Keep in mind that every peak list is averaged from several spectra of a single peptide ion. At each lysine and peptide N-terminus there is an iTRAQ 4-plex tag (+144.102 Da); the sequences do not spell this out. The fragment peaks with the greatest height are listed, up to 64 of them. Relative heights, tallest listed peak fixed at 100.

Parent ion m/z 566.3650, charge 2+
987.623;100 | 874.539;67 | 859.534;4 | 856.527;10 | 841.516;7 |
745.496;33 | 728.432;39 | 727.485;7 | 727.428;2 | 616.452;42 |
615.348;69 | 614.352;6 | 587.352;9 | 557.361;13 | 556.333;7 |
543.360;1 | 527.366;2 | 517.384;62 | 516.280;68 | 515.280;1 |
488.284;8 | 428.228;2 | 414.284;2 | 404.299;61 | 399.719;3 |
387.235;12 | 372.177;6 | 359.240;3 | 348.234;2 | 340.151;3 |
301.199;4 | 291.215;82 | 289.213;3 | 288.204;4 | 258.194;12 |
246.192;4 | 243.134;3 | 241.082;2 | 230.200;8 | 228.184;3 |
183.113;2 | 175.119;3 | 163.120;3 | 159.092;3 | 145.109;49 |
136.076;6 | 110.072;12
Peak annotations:
  291.22 y1
  404.30 y2
  517.38 y3
  616.45 y4
  745.50 y5
  874.54 y6
  258.19 b1
  387.24 b2
  516.28 b3
  615.35 b4
  728.43 b5
  841.52 b6
  727.49 y5-H2O
  856.53 y6-H2O
  230.20 a1
  359.24 a2
  488.28 a3
  587.35 a4
  557.36 precursor-H2O++
  145.11 whole tag
ID: LEEVLLK [85%]; else IEEVIIK [15%]
Modifications: only the fixed ones | Elemental formula: C47[13C]6H94N10[15N]2O14 | Calculated monoisotopic mass: 1130.7154 Da | Matched intensity: 77% | Backbone bonds with an ion: 6 of 6 | Residues whose order the peaks leave open: none

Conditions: The sample was prepared from Plasmodium falciparum. The technique used to fragment the peptides was HCD.